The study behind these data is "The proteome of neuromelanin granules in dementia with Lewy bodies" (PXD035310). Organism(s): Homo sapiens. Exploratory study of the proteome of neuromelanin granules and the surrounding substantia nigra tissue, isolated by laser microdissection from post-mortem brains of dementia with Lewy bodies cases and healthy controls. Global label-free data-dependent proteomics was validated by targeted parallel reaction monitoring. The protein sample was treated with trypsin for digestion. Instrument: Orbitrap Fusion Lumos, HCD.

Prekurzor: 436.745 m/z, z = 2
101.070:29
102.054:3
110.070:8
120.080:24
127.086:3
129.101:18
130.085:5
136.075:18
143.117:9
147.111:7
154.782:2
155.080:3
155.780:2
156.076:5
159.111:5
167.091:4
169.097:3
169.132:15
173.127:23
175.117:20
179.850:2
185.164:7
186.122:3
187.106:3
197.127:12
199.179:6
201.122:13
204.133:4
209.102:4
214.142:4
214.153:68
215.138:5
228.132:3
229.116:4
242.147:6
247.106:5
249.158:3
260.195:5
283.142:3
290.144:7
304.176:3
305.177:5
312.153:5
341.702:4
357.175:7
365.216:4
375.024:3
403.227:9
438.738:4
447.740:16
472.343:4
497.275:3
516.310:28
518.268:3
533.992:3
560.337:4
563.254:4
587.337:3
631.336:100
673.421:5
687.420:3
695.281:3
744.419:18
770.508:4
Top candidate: (cam)-ALDLLDR
Probability: 0.90
Modified residues: carbamidomethylation on the N-terminus
Theoretical neutral mass: 871.4763 Da
Matched intensity: 50%
Bond coverage: 6 of 6
Precursor neutral mass: 871.475 Da
Residues whose order the peaks leave open: none
Peak identities: a1 = 101.07 | y1 = 175.12 | internal-LD-CO = 201.12 | a2 = 214.15 | internal-LD = 229.12 | b2 = 242.15 | y2 = 290.14 | b3 = 357.18 | y3 = 403.23 | y4 = 516.31 | y5 = 631.34 | y6 = 744.42